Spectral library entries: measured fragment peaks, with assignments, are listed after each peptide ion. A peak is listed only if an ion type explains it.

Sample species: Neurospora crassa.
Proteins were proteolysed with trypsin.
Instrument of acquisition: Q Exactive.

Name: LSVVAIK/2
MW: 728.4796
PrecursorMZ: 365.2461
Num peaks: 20
129.10 79 y1-H2O
130.09 55 y1-NH3
147.11 100 y1
159.11 17 int(SV-CO)
171.11 11 int(VA)
171.15 12 int(VV-CO)
173.13 43 a2
183.11 10 b2-H2O
187.11 28 int(SV)
199.14 19 int(VV)
201.12 24 b2
242.19 10 y2-H2O
260.20 46 y2
270.18 39 int(VVA)
286.18 48 int(SVV)
331.23 43 y3
357.21 52 int(SVVA)
430.30 31 y4
529.37 27 y5
616.41 54 y6
Estimated confidence: almost certain, 99%

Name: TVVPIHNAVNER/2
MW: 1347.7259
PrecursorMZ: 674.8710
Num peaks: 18
110.07 37 Imm-H
158.09 22 y1-NH3
173.13 78 a2
175.12 100 y1
183.15 29 int(PI-CO)
197.13 8 int(VP)
201.12 100 b2
211.14 7 int(PI)
348.20 8 int(PIH)
420.21 69 y7++
517.27 7 y4
525.28 28 y9++
588.31 23 y5
702.35 50 y6
839.41 43 y7
952.48 8 y8
1032.53 7 y9-NH3
1049.55 88 y9
Estimated confidence: almost certain, 99%

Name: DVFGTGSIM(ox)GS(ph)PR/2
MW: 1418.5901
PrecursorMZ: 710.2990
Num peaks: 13
120.08 100 Imm-F
159.08 10 int(GT)
175.12 34 y1
187.11 76 a2
205.10 12 int(FG)
215.10 29 b2
254.16 8 y2-H2O
272.17 75 y2
398.21 19 y4-H3PO4
545.25 11 y5-H3PO4
643.22 8 y5
802.39 10 y8-H3PO4
960.46 8 y10-H3PO4
Estimated confidence: almost certain, 99%